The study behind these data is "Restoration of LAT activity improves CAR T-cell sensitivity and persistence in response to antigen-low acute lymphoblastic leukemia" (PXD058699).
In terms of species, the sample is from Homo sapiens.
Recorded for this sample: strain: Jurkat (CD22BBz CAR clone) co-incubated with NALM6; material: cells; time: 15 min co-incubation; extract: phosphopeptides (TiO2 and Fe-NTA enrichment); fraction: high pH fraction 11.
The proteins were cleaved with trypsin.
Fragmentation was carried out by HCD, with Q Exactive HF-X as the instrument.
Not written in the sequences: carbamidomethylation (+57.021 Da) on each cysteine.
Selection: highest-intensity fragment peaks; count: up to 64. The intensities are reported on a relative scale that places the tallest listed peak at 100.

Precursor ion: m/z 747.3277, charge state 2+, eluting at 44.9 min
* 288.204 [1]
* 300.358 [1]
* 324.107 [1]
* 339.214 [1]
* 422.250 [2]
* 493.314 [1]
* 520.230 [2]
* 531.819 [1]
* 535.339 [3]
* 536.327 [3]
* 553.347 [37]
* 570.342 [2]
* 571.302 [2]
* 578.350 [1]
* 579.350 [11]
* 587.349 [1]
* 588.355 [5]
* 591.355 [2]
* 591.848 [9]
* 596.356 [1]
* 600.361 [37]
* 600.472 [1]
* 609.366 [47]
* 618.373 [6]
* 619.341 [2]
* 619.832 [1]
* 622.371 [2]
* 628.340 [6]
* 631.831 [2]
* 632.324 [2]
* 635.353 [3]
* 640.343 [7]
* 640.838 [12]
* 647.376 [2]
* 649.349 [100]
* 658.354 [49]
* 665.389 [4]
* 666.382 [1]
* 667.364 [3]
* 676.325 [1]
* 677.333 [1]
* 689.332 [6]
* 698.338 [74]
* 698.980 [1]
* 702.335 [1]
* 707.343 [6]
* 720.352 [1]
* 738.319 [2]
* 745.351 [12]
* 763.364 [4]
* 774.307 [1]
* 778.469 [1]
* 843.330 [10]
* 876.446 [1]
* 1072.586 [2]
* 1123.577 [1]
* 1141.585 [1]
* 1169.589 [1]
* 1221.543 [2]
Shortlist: {"RS[Phospho]LT[Phospho]RS[Phospho]PPAIR": "95%"}
PTMs: phosphorylation on S2, phosphorylation on T4 and phosphorylation on S6 | Elemental formula: C53H99N20O24P3 | Theoretical neutral mass: 1492.6354 Da | Matched intensity: 27% | Protein: Serine/arginine repetitive matrix protein 2 (SRRM2, Q9UQ35) | Protein positions: 2066-2076 | Measured neutral mass: 1492.641 Da | Stretches of unproven order: R1-S2, L3-T4, P7-A9, I10-R11
Peak identities:
- y2, 288.204
- b2, 324.107
- b3-H3PO4, 339.214
- b4-H3PO4, 520.230
- y5, 553.347
- y6-H3PO4, 622.371
- b5-H3PO4, 676.325
- prec-H3PO4^2, 698.338
- y6-H2O, 702.335
- y6, 720.352
- prec-H2O^2, 738.319
- b5, 774.307
- y7-H3PO4, 778.469
- b6-H3PO4, 843.330
- y7, 876.446